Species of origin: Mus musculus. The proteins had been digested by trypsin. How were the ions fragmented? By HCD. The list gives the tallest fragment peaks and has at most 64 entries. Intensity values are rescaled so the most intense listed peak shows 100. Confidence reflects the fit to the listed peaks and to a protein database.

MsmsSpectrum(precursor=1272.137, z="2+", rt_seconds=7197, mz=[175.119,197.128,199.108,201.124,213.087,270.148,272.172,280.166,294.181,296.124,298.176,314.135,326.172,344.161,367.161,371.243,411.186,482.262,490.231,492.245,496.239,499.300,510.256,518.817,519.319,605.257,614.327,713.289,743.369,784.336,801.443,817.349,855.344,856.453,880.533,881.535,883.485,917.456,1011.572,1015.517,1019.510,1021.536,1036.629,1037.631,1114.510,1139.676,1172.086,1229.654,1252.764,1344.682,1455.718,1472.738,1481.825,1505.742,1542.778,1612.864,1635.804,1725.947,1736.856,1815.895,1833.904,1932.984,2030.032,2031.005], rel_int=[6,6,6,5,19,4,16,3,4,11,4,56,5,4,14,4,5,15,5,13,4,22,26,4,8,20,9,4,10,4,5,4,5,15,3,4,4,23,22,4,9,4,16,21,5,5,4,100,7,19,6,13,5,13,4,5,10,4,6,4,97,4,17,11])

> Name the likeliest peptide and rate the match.
SIPDTPVPTYQDPLYLEDQVPR
Match confidence: 99%

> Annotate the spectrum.
175.119 [y1]; 197.128 [internal-PV]; 199.108 [internal-TP]; 201.124 [b2]; 213.087 [internal-PD]; 272.172 [y2]; 280.166 [b3-18]; 294.181 [internal-PVP]; 296.124 [internal-PDT-18]; 298.176 [b3]; 314.135 [internal-PDT]; 326.172 [internal-IPD]; 371.243 [y3]; 411.186 [internal-PDTP]; 490.231 [internal-PTYQ]; 496.239 [b5-18]; 499.300 [y4]; 510.256 [internal-PDTPV]; 605.257 [internal-PTYQD]; 614.327 [y5]; 743.369 [y6]; 856.453 [y7]; 917.456 [y15^2]; 1015.517 [y17^2]; 1019.510 [y8]; 1172.086 [y20^2]; 1229.654 [y10]; 1344.682 [y11]; 1455.718 [y12-17]; 1472.738 [y12]; 1635.804 [y13]; 1736.856 [y14]; 1815.895 [y15-18]; 1833.904 [y15]; 1932.984 [y16]; 2030.032 [y17]

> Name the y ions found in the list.
y1, y2, y3, y4, y5, y6, y7, y8, y10, y11, y12, y13, y14, y15, y16, y17 and y20.

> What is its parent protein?
Receptor expression-enhancing protein 4 (Reep4, Q8K072), residues 158 to 179.